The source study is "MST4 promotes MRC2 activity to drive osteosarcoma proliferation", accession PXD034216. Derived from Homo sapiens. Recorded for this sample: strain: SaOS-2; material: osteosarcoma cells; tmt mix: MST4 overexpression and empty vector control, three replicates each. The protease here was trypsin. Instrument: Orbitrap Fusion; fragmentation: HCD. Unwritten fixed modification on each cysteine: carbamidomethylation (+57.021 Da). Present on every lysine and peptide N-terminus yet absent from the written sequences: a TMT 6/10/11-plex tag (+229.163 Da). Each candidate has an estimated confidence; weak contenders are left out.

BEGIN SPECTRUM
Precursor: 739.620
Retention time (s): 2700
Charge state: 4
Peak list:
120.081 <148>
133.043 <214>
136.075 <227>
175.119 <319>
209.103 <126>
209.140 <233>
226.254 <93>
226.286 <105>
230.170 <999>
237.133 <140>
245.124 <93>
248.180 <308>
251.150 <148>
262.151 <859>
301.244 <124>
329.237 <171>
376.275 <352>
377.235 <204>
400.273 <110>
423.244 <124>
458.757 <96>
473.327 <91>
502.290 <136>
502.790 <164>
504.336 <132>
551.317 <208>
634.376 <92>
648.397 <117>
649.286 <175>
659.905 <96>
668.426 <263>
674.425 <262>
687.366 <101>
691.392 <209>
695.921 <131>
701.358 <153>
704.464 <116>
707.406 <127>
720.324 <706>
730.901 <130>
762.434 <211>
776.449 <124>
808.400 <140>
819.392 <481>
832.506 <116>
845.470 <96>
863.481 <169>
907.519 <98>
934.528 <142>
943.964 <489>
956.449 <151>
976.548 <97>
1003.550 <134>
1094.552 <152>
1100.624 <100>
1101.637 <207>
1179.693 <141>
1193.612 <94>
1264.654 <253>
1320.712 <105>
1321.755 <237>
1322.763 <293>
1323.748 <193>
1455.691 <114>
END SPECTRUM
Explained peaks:
whole tag	230.170
y2	262.151
y7	720.324
b17²⁺	943.964
y8	819.392
y1	175.119
b11	1264.654
int. HV-CO	209.140
immonium C(cam)	133.043
b6	762.434
b5	691.392
y6	649.286
b1	329.237
b7	863.481
b12²⁺	701.358
b9	1094.552
y9	956.449
int. LH	251.150
immonium F	120.081
b8	934.528
b14²⁺	808.400
int. HV	237.133
int. AH	209.103
a1	301.244
y14	1455.691
b2	400.273
b7-H2O	845.470
b10	1193.612
y2-NH3	245.124
b4	634.376
Peptide call: VAFSGATACVAHVDGVDLHVANTGDSR - high, 99%
Monoisotopic mass: 2954.4508 Da; Share of listed intensity explained: 58%; Bonds covered: 20 of 26; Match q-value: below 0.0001; Taxon: Homo sapiens